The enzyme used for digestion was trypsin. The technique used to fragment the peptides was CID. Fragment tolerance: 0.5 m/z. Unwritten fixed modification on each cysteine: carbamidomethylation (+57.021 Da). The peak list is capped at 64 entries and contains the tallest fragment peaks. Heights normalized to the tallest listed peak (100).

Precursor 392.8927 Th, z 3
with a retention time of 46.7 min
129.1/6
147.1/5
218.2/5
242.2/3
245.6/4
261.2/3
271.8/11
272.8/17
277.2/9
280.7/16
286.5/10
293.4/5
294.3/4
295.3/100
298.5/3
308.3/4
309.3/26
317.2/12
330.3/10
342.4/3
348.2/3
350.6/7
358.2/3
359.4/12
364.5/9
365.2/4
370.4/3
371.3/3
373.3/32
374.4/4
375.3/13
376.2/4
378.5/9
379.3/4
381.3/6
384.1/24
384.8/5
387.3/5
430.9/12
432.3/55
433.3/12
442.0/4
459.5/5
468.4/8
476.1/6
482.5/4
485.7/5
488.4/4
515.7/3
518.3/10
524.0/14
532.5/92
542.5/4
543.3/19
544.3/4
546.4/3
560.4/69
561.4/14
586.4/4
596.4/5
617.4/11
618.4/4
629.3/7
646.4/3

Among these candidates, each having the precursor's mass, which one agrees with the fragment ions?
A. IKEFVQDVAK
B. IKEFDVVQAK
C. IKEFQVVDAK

Pick A, IKEFVQDVAK.

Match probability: 99%
Annotation:
y1 147.1
y2 218.2
b2 242.2
y5-18^2 271.8
y5^2 280.7
b5^2 309.3
y3 317.2
y6^2 330.3
b3 371.3
b6^2 373.3
b7^2 430.9
y4 432.3
y4 M+1 433.3
y8^2 468.4
b4 518.3
y9^2 532.5
y5-17 543.3
y5-17 M+1 544.3
y5 560.4
y5 M+1 561.4
b5 617.4
b5 M+1 618.4